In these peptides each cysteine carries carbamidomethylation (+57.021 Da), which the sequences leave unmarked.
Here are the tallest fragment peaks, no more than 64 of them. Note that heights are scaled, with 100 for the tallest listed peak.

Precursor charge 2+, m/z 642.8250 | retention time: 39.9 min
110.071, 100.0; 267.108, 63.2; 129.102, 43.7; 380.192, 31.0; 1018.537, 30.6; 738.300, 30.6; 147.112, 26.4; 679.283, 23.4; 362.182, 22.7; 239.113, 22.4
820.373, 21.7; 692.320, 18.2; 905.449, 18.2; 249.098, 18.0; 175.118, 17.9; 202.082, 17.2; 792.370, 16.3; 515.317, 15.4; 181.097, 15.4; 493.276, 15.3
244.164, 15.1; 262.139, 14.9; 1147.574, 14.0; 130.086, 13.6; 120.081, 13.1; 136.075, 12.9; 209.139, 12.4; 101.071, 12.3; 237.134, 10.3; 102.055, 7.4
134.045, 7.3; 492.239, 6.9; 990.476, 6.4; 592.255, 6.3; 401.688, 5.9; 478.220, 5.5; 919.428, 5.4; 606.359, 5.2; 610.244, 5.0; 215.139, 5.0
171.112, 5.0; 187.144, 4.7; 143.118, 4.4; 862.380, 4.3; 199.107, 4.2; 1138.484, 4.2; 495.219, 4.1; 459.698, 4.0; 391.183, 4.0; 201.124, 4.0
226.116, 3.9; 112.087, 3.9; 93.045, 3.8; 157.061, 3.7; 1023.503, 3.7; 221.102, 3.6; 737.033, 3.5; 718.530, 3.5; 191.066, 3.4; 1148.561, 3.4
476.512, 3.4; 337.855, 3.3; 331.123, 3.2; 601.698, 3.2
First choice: HELILSNSEDK [0.99]
Modifications: none; Calculated monoisotopic mass: 1283.6357 Da; Mass error: -0.2 ppm; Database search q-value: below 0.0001; Residues whose order the peaks leave open: none
Fragment assignments:
110.071, 100.0 <immonium H>; 267.108, 63.2 <b2>; 129.102, 43.7 <y1-H2O>; 380.192, 31.0 <b3>; 1018.537, 30.6 <y9>; 738.300, 30.6 <unassigned>; 147.112, 26.4 <y1>; 679.283, 23.4 <y6>; 362.182, 22.7 <b3-H2O>; 239.113, 22.4 <a2>
820.373, 21.7 <unassigned>; 692.320, 18.2 <unassigned>; 905.449, 18.2 <y8>; 249.098, 18.0 <b2-H2O>; 175.118, 17.9 <unassigned>; 202.082, 17.2 <int. SN>; 792.370, 16.3 <y7>; 515.317, 15.4 <unassigned>; 181.097, 15.4 <unassigned>; 493.276, 15.3 <b4>
244.164, 15.1 <unassigned>; 262.139, 14.9 <y2>; 1147.574, 14.0 <y10>; 130.086, 13.6 <y1-NH3>; 120.081, 13.1 <unassigned>; 136.075, 12.9 <unassigned>; 209.139, 12.4 <unassigned>; 101.071, 12.3 <unassigned>; 237.134, 10.3 <unassigned>; 102.055, 7.4 <immonium E>
134.045, 7.3 <unassigned>; 492.239, 6.9 <unassigned>; 990.476, 6.4 <unassigned>; 592.255, 6.3 <y5>; 401.688, 5.9 <unassigned>; 478.220, 5.5 <y4>; 919.428, 5.4 <unassigned>; 606.359, 5.2 <b5>; 610.244, 5.0 <unassigned>; 215.139, 5.0 <unassigned>
171.112, 5.0 <unassigned>; 187.144, 4.7 <unassigned>; 143.118, 4.4 <unassigned>; 862.380, 4.3 <unassigned>; 199.107, 4.2 <unassigned>; 1138.484, 4.2 <unassigned>; 495.219, 4.1 <unassigned>; 459.698, 4.0 <unassigned>; 391.183, 4.0 <y3>; 201.124, 4.0 <int. LS>
226.116, 3.9 <unassigned>; 112.087, 3.9 <unassigned>; 93.045, 3.8 <unassigned>; 157.061, 3.7 <unassigned>; 1023.503, 3.7 <b9>; 221.102, 3.6 <unassigned>; 737.033, 3.5 <unassigned>; 718.530, 3.5 <unassigned>; 191.066, 3.4 <unassigned>; 1148.561, 3.4 <unassigned>
476.512, 3.4 <unassigned>; 337.855, 3.3 <unassigned>; 331.123, 3.2 <int. NSE>; 601.698, 3.2 <unassigned>

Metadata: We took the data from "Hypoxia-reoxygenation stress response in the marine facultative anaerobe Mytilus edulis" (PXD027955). Sample from Mytilus edulis. Sample details: material: digestive gland mitochondria; extract: phosphoprotein enrichment; treatment: normoxic control. Cleavage enzyme: trypsin. Measured on Q Exactive.